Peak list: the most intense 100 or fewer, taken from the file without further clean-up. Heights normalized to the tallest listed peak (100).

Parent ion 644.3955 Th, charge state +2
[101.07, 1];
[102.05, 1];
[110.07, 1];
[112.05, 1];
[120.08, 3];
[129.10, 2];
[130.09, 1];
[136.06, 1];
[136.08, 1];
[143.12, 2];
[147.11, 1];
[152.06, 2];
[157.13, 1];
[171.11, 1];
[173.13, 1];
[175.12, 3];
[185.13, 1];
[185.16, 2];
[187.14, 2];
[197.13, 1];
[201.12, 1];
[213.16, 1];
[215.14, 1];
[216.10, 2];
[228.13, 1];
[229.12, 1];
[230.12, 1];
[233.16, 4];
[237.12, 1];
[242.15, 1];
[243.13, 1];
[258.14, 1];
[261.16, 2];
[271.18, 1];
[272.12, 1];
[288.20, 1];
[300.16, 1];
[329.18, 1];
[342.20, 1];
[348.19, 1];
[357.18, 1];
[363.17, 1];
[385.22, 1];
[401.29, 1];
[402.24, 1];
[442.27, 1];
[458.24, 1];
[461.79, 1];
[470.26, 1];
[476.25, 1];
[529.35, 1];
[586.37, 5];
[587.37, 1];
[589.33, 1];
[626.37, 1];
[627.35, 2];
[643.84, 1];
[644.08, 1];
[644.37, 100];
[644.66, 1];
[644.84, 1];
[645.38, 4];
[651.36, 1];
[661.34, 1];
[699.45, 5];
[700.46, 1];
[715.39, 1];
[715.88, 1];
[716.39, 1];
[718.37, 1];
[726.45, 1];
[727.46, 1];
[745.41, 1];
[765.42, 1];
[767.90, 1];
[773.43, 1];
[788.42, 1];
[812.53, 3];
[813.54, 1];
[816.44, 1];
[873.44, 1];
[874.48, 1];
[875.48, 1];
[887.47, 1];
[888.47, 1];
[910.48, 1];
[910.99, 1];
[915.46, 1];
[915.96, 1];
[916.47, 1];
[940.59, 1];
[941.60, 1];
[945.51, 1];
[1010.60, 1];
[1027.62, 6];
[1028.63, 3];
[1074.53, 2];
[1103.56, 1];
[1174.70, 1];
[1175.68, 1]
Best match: IFSQLIGQLIR
Confidence in the match: 0.99
PTMs: none
Precursor error: +4.2 ppm
Explained intensity: 27%
Precursor neutral mass: 1286.776 Da
Fragment annotation: imm Q 101.07, imm F 120.08, int(IG-CO) 143.12, int(IG) 171.11, y1 175.12, int(SQ) 216.10, a2 233.16, int(QL) 242.15, b2 261.16, y2-NH3 271.18, y2 288.20, int(SQL) 329.18, b3 348.19, int(FSQ) 363.17, y3 401.29, int(SQLI) 442.27, b4-H2O 458.24, b4 476.25, y4 529.35, y5 586.37, y5 isotope 587.37, b5 589.33, y6 699.45, y6 isotope 700.46, y7 812.53, y7 isotope 813.54, y8 940.59, y8 isotope 941.60, y9-NH3 1010.60, y9 1027.62, y9 isotope 1028.63, y10 1174.70

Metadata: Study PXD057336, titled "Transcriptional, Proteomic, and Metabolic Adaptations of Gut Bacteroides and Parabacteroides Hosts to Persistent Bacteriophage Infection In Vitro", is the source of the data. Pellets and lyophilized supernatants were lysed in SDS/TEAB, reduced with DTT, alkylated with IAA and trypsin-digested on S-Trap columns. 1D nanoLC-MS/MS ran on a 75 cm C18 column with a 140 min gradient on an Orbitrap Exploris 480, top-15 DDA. The enzyme used for digestion was trypsin. Tandem mass spectra were obtained on Orbitrap Exploris 480 by means of HCD fragmentation.